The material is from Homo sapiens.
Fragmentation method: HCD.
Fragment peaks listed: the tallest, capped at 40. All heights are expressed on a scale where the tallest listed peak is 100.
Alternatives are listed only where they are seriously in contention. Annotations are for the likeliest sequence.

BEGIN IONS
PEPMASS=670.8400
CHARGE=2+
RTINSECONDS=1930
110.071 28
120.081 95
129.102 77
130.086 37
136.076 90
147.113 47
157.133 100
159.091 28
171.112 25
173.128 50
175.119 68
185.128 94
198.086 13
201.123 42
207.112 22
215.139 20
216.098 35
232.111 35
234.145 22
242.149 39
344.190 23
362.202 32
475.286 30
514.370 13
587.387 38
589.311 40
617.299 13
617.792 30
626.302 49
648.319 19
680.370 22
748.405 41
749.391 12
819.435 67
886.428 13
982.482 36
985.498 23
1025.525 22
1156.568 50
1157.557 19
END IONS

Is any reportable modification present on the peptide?
None to report.

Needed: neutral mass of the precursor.
First m/z − 1.00728, then × 2: 1339.665 Da.

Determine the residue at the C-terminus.
That is lysine (K).

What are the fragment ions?
mz,ion
147.113,y1 +K
234.145,y2 +S
362.202,y3 +Q
475.286,y4 +I
748.405,y6 +SW
819.435,y7 +A
1156.568,y10 +SSY
185.128,b2 +LA
129.102,y1-18
130.086,y1-17
344.190,y3-18
157.133,a2
198.086,internal QS-18
216.098,internal QS
242.149,internal IQ
136.076,imm. Y
159.091,imm. W

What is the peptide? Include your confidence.
LASSYASWIQSK (0.90)

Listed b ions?
b2.

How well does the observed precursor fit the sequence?
Calculated m/z 670.8459 implies an error of -8.8 ppm.

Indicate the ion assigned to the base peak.
That's a2 at m/z 157.133, in other words the first 2 residues (LA), charge 1+, minus CO.